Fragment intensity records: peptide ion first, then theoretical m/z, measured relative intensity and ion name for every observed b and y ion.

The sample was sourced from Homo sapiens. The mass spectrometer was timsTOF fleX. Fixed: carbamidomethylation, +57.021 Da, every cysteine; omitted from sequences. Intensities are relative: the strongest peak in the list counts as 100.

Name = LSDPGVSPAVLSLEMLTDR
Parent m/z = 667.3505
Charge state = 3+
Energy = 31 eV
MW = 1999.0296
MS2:
[316.150,59.6] [b3]
[391.194,100.0] [y3]
[413.203,47.0] [b4]
[504.278,89.4] [y4]
[569.293,33.8] [b6]
[624.337,48.5] [y11++]
[635.318,35.4] [y5]
[656.325,32.8] [b7]
[672.863,33.8] [y12++]
[764.361,54.5] [y6]
[794.424,44.9] [y15++]
[824.415,30.3] [b9]
[842.951,31.8] [y16++]
[877.445,30.3] [y7]
[900.464,17.2] [y17++]
[923.483,15.1] [b10]
[964.477,32.3] [y8]
[1036.567,5.1] [b11]
[1077.561,23.2] [y9]
[1123.599,39.4] [b12]
[1176.629,27.8] [y10]
$$$$

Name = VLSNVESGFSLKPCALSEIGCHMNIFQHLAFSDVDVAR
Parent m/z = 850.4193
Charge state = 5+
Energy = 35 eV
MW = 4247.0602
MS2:
[345.224,72.8] [y3]
[513.303,92.6] [b5]
[559.320,30.9] [y5]
[615.317,66.2] [y11++]
[642.346,23.5] [b6]
[729.378,28.7] [b7]
[761.379,44.8] [y7]
[851.945,100.0] [b16++]
[866.444,21.3] [y15++]
[895.461,22.1] [b17++]
[908.447,50.7] [y8]
[931.965,65.4] [y16++]
[933.468,44.8] [b9]
[959.983,64.0] [b18++]
[979.484,42.7] [y9]
[1000.494,75.7] [y17++]
[1016.525,23.5] [b19++]
[1092.568,21.3] [y10]
[1165.562,61.0] [y20++]
$$$$

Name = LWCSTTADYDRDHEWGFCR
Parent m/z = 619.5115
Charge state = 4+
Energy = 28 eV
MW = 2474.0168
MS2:
[300.171,93.6] [b2]
[335.150,52.3] [y2]
[460.201,76.1] [b3]
[539.240,60.5] [y4]
[547.233,77.1] [b4]
[725.319,98.1] [y5]
[770.823,81.6] [y11++]
[828.336,83.5] [y12++]
[854.361,36.7] [y6]
[863.855,68.8] [y13++]
[914.379,100.0] [y14++]
[964.903,58.7] [y15++]
[1008.419,21.1] [y16++]
$$$$

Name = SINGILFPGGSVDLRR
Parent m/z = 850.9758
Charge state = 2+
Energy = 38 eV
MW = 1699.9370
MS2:
[444.304,86.3] [y3]
[559.331,100.0] [y4]
[1043.552,87.7] [b11]
[1103.596,79.4] [y10]
[1257.647,52.1] [b13]
$$$$

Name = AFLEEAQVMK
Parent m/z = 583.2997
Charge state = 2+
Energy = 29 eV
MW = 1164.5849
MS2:
[505.280,70.1] [y4]
[576.317,17.2] [y5]
[590.282,26.4] [b5]
[705.360,68.9] [y6]
[789.378,59.8] [b7]
[834.403,100.0] [y7]
[888.446,31.0] [b8]
[947.487,70.1] [y8]
$$$$

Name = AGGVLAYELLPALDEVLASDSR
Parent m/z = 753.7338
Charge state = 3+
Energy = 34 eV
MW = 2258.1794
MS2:
[262.151,10.9] [y2]
[285.156,10.0] [b4]
[374.203,8.1] [y7++]
[377.178,12.3] [y3]
[398.240,9.0] [b5]
[464.210,26.9] [y4]
[469.277,7.7] [b6]
[535.247,100.0] [y5]
[552.780,6.5] [y10++]
[632.340,9.2] [b7]
[636.825,44.0] [y12++]
[648.331,73.7] [y6]
[693.367,12.2] [y13++]
[747.400,19.5] [y7]
[749.909,9.2] [y14++]
[761.383,21.2] [b8]
[874.467,12.6] [b9]
[876.442,18.5] [y8]
[895.962,15.5] [y16++]
[987.551,46.1] [b10]
[988.023,14.0] [y18++]
[991.469,29.4] [y9]
[1084.604,5.0] [b11]
[1104.553,13.2] [y10]
[1155.641,13.3] [b12]
[1175.590,6.6] [y11]
[1268.725,6.6] [b13]
[1272.643,10.6] [y12]
[1383.752,2.7] [b14]
[1385.727,1.5] [y13]
[1498.811,6.4] [y14]
[1512.794,8.7] [b15]
[1611.863,8.3] [b16]
$$$$

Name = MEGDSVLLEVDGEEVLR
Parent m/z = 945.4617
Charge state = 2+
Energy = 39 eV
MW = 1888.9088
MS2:
[387.271,38.7] [y3]
[520.171,32.1] [b5]
[619.239,100.0] [b6]
[702.378,59.9] [y6]
[732.323,59.9] [b7]
[817.405,32.1] [y7]
[845.407,43.1] [b8]
[916.473,41.6] [y8]
[974.450,56.2] [b9]
[1045.516,47.4] [y9]
[1073.518,19.0] [b10]
[1158.600,16.8] [y10]
[1188.545,54.7] [b11]
[1245.567,33.6] [b12]
[1271.684,19.0] [y11]
[1370.753,36.5] [y12]
$$$$

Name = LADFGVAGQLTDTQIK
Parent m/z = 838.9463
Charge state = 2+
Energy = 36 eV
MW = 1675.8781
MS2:
[300.155,47.8] [b3]
[388.255,24.8] [y3]
[447.224,29.6] [b4]
[489.303,28.3] [y4]
[504.245,28.3] [b5]
[603.314,100.0] [b6]
[604.330,45.6] [y5]
[674.351,29.2] [b7]
[705.378,40.7] [y6]
[731.372,20.8] [b8]
[818.462,24.3] [y7]
[859.431,19.5] [b9]
[946.520,23.0] [y8]
[972.515,28.3] [b10]
[1003.542,28.3] [y9]
[1073.563,24.3] [b11]
[1074.579,45.6] [y10]
[1173.647,27.9] [y11]
[1188.589,23.4] [b12]
[1230.669,17.7] [y12]
[1492.764,15.5] [y14]
[1530.780,27.9] [b15]
$$$$

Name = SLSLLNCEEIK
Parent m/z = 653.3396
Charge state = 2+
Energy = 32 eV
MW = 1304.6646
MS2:
[389.239,100.0] [y3]
[514.324,97.4] [b5]
[518.282,73.1] [y4]
[628.366,74.4] [b6]
[678.313,41.0] [y5]
[792.356,88.5] [y6]
[905.440,78.2] [y7]
[1018.524,60.3] [y8]
[1046.482,65.4] [b9]
[1105.556,56.4] [y9]
$$$$

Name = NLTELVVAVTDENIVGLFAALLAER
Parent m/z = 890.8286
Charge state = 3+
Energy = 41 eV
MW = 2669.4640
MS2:
[375.199,26.9] [y3]
[458.225,33.6] [b4]
[488.283,47.0] [y4]
[571.309,65.7] [b5]
[601.367,56.7] [y5]
[670.377,51.5] [b6]
[672.404,56.0] [y6]
[743.441,100.0] [y7]
[769.445,45.5] [b7]
[840.483,47.0] [b8]
[890.509,57.5] [y8]
[939.551,88.1] [b9]
[1003.594,47.0] [y9]
[1060.615,26.9] [y10]
[1159.683,63.4] [y11]
[1272.767,70.9] [y12]
[1398.711,9.0] [b13]
$$$$